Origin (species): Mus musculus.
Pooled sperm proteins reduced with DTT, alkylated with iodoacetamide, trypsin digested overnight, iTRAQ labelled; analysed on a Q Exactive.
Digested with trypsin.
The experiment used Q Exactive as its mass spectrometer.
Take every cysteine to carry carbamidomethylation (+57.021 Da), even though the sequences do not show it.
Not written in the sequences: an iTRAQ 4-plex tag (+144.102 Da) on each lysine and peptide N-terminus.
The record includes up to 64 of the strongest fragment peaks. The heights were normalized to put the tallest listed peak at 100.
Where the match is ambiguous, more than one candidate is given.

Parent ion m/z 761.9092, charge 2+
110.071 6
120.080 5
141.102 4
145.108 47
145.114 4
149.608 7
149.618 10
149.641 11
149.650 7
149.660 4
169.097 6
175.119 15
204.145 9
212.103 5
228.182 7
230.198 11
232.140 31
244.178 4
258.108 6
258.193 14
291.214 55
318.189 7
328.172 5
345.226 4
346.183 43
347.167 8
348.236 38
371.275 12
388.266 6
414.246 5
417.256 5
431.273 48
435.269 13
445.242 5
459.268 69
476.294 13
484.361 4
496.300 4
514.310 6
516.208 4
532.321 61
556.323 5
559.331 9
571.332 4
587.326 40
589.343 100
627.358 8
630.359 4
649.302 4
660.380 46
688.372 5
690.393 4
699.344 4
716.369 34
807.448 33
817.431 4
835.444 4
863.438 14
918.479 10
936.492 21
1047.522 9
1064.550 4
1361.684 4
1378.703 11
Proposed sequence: SNLQEFAGPSGK
Conf.: 0.99
Mods: only the fixed ones
Molecular formula: C61[13C]6H107N17[15N]2O21
Calculated monoisotopic mass: 1521.8031 Da
Precursor mass error: +0.5 ppm
Intensity explained: 78%
Bond coverage: 11 of 11
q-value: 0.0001
Termini: one end was not made by the enzyme
Peak identities: 120.080 F immonium | 145.108 cleaved tag | 204.145 a1 | 232.140 b1 | 258.108 int QE | 291.214 y1 | 318.189 a2 | 328.172 b2-H2O | 346.183 b2 | 348.236 y2 | 417.256 y3-H2O | 431.273 a3 | 435.269 y3 | 459.268 b3 | 514.310 y4-H2O | 532.321 y4 | 559.331 a4 | 571.332 y5-H2O | 587.326 b4 | 589.343 y5 | 660.380 y6 | 688.372 a5 | 699.344 b5-NH3 | 716.369 b5 | 807.448 y7 | 835.444 a6 | 863.438 b6 | 918.479 y8-H2O | 936.492 y8 | 1047.522 y9-NH3 | 1064.550 y9